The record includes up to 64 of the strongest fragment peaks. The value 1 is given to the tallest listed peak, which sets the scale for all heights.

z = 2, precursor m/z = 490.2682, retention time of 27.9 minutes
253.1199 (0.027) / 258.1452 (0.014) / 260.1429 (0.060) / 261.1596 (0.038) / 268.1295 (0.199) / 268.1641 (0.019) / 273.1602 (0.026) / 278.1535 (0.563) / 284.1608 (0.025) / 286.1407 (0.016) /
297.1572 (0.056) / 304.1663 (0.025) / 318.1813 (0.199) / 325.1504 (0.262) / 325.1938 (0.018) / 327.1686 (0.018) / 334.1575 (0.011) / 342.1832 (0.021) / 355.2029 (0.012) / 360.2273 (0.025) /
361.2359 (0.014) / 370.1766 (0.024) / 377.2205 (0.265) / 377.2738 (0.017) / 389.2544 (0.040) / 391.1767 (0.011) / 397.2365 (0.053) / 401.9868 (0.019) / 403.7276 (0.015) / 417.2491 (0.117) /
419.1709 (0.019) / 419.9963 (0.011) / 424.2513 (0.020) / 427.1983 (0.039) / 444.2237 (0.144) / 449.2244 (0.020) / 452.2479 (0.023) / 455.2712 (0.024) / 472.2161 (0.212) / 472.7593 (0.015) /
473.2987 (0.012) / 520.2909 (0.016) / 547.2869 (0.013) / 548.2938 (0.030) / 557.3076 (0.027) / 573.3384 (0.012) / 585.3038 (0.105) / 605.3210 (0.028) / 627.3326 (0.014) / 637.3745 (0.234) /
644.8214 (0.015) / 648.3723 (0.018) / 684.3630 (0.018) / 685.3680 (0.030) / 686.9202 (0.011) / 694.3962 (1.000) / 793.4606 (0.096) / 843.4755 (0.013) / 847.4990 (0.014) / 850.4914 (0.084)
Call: EGVGFLVMK (confidence 99%)
Formula: C45H74N10O12S; Calculated monoisotopic mass: 978.5208 Da; Error: +1.0 ppm; Source protein: Uncharacterized protein (MXAN_2098, Q1DAJ7); Protein positions: 177-185
Assignments: 278.1535 -> y_2 +MK, 377.2205 -> y_3 +V, 637.3745 -> y_5 +FL, 694.3962 -> y_6 +G, 793.4606 -> y_7 +V, 397.2365 -> y_7++, 850.4914 -> y_8 +G, 286.1407 -> b_3 +EGV, 260.1429 -> y_2-H2O, 268.1295 -> b_3-H2O, 325.1504 -> b_4-H2O, 472.2161 -> b_5-H2O, 585.3038 -> b_6-H2O, 684.3630 -> b_7-H2O, 258.1452 -> a_3, 261.1596 -> FL internal, 304.1663 -> VGF internal, 318.1813 -> GFL internal, 360.2273 -> FLV internal, 417.2491 -> VGFL internal

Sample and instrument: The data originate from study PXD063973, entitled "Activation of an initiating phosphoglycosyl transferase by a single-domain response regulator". The sample was obtained from Myxococcus xanthus DK 1622. The sample: strain: DK1622 background; material: cells. Enzymatic digestion was performed using trypsin. The spectra come from Orbitrap Exploris 480, and fragmentation was by HCD.